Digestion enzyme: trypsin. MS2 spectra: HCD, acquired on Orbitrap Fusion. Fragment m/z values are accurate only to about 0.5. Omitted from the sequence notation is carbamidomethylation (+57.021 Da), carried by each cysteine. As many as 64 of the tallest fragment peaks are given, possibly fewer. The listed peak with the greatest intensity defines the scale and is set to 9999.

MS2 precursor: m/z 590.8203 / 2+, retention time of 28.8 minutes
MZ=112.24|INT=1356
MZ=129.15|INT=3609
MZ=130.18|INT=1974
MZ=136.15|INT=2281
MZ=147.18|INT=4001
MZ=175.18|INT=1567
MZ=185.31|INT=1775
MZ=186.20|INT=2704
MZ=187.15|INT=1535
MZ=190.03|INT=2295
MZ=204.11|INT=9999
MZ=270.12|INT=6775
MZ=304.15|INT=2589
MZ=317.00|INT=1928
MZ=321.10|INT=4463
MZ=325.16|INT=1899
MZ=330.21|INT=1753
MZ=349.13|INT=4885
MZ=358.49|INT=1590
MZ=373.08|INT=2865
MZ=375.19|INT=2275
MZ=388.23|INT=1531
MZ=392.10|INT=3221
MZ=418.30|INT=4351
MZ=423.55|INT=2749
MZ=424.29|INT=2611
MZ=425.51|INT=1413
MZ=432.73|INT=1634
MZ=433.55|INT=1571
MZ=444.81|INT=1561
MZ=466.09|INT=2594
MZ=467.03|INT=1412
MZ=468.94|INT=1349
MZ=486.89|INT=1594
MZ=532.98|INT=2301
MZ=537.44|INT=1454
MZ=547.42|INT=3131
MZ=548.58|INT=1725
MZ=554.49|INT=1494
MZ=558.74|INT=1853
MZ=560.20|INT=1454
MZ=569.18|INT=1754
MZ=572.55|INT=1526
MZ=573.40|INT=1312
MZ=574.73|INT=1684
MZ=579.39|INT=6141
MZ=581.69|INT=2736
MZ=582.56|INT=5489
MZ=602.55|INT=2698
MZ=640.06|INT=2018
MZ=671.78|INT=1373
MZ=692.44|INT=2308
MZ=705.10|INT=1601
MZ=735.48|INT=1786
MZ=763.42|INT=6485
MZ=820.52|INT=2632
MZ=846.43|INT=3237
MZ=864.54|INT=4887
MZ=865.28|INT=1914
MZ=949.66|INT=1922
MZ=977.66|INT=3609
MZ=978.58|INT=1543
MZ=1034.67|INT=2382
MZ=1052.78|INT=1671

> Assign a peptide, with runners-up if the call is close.
RYSGDLATLGK (0.99)

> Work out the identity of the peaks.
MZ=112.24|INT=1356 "unknown"
MZ=129.15|INT=3609 "a1 or y1-H2O"
MZ=130.18|INT=1974 "unknown"
MZ=136.15|INT=2281 "Imm-Y"
MZ=147.18|INT=4001 "y1"
MZ=175.18|INT=1567 "unknown"
MZ=185.31|INT=1775 "unknown"
MZ=186.20|INT=2704 "y2-H2O"
MZ=187.15|INT=1535 "unknown"
MZ=190.03|INT=2295 "unknown"
MZ=204.11|INT=9999 "y2"
MZ=270.12|INT=6775 "unknown"
MZ=304.15|INT=2589 "unknown"
MZ=317.00|INT=1928 "unknown"
MZ=321.10|INT=4463 "unknown"
MZ=325.16|INT=1899 "unknown"
MZ=330.21|INT=1753 "unknown"
MZ=349.13|INT=4885 "unknown"
MZ=358.49|INT=1590 "unknown"
MZ=373.08|INT=2865 "unknown"
MZ=375.19|INT=2275 "unknown"
MZ=388.23|INT=1531 "unknown"
MZ=392.10|INT=3221 "unknown"
MZ=418.30|INT=4351 "y4"
MZ=423.55|INT=2749 "unknown"
MZ=424.29|INT=2611 "unknown"
MZ=425.51|INT=1413 "unknown"
MZ=432.73|INT=1634 "unknown"
MZ=433.55|INT=1571 "unknown"
MZ=444.81|INT=1561 "unknown"
MZ=466.09|INT=2594 "unknown"
MZ=467.03|INT=1412 "unknown"
MZ=468.94|INT=1349 "unknown"
MZ=486.89|INT=1594 "unknown"
MZ=532.98|INT=2301 "unknown"
MZ=537.44|INT=1454 "unknown"
MZ=547.42|INT=3131 "unknown"
MZ=548.58|INT=1725 "unknown"
MZ=554.49|INT=1494 "unknown"
MZ=558.74|INT=1853 "unknown"
MZ=560.20|INT=1454 "unknown"
MZ=569.18|INT=1754 "unknown"
MZ=572.55|INT=1526 "unknown"
MZ=573.40|INT=1312 "unknown"
MZ=574.73|INT=1684 "unknown"
MZ=579.39|INT=6141 "b5"
MZ=581.69|INT=2736 "unknown"
MZ=582.56|INT=5489 "unknown"
MZ=602.55|INT=2698 "y6"
MZ=640.06|INT=2018 "unknown"
MZ=671.78|INT=1373 "unknown"
MZ=692.44|INT=2308 "b6"
MZ=705.10|INT=1601 "unknown"
MZ=735.48|INT=1786 "a7"
MZ=763.42|INT=6485 "b7"
MZ=820.52|INT=2632 "unknown"
MZ=846.43|INT=3237 "b8-H2O"
MZ=864.54|INT=4887 "b8"
MZ=865.28|INT=1914 "unknown"
MZ=949.66|INT=1922 "a9"
MZ=977.66|INT=3609 "b9"
MZ=978.58|INT=1543 "b9+i"
MZ=1034.67|INT=2382 "b10"
MZ=1052.78|INT=1671 "unknown"

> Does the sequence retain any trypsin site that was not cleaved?
After R1; 1 in total.

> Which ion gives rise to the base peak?
m/z 204.11 is identified as y2, representing the last 2 residues (GK), charge 1+.

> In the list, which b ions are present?
b5, b6, b7, b8, b9 and b10.

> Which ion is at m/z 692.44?
At m/z 692.44 the ion is b6, which denotes the first 6 residues (RYSGDL), charge 1+.